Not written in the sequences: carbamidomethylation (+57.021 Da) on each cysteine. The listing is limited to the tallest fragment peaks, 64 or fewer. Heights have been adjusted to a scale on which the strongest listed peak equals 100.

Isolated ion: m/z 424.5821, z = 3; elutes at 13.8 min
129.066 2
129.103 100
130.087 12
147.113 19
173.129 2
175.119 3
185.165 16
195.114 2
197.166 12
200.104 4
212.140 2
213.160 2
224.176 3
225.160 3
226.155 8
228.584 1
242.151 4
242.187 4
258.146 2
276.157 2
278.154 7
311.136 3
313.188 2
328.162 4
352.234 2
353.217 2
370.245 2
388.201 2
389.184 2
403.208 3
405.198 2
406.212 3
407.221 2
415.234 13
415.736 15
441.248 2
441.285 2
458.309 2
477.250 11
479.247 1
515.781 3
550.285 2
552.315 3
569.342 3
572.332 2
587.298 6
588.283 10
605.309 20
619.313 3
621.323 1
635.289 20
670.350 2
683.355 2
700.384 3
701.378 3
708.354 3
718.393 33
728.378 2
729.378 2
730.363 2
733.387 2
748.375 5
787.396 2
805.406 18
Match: KLPKPSATSSQK [secure]
Theoretical neutral mass: 1270.7245 Da
Error: -0.0 ppm
Matched intensity: 41%
Backbone bonds with an ion: 6 of 11
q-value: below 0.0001
Organism: Homo sapiens
Observed mass: 1270.724 Da
Residues the ladder does not order: K1-L2, P3-K4, T8-Q11
Marked peaks:
ion	m/z
y1	147.113
y5	550.285
y6	621.323
y7	708.354
y8	805.406
y8^2	403.208
y10^2	515.781
b2	242.187
y1-H2O	129.103
y1-NH3	130.087
y2-NH3	258.146
y8-H2O	787.396
b2-H2O	224.176
b2-NH3	225.160
b7-NH3^2	353.217
Further peaks fit a co-eluting peptide: KLQAQMK, 2+, precursor 423.75. Ions: y2 278.154, b3 370.245, y3 406.212, b4 441.285, y4 477.250, b5 569.342, y5 605.309, b6 700.384, y6 718.393

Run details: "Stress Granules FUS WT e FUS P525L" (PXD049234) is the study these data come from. The sample comes from Homo sapiens. The sample: material: stress granule immunoprecipitate; genotype: FUS P525L; treatment: anti-GFP pull-down (GFP-G3BP1); stress: sodium arsenite 0.5 mM. The protein sample was treated with trypsin for digestion. Spectra were acquired by HCD fragmentation; the instrument was Orbitrap Exploris 480.